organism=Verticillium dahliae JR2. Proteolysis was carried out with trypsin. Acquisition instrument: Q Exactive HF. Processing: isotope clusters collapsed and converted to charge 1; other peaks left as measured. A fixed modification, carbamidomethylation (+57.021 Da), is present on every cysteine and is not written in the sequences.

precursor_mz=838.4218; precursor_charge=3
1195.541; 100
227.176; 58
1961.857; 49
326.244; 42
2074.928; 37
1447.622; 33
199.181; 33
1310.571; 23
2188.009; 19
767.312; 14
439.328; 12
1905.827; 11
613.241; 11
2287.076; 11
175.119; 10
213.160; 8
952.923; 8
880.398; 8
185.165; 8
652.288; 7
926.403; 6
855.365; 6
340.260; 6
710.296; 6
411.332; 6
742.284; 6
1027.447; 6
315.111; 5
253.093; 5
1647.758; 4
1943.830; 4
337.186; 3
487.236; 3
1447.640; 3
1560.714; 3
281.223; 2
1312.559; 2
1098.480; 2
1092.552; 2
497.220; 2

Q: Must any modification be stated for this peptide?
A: No, none to report.

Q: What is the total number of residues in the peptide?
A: A total of 22 residues.

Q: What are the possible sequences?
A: LLVIIGPCSIHDPATALEYCDR
Estimated confidence: very high, 99%

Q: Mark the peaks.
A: 175.119 [y1]; 185.165 [int(LV-CO)]; 199.181 [a2]; 213.160 [int(LV)]; 227.176 [b2]; 253.093 [int(HD)]; 315.111 [int(GPC)]; 326.244 [b3]; 411.332 [a4]; 439.328 [b4]; 613.241 [y4]; 710.296 [int(PCSIHD)]; 742.284 [y5]; 855.365 [y6]; 926.403 [y7]; 952.923 [y16++]; 1027.447 [y8]; 1098.480 [y9]; 1195.541 [y10]; 1310.571 [y11]; 1447.622 [y12]; 1560.714 [y13]; 1647.758 [y14]; 1943.830 [y17-H2O]; 1961.857 [y17]; 2074.928 [y18]; 2188.009 [y19]; 2287.076 [y20]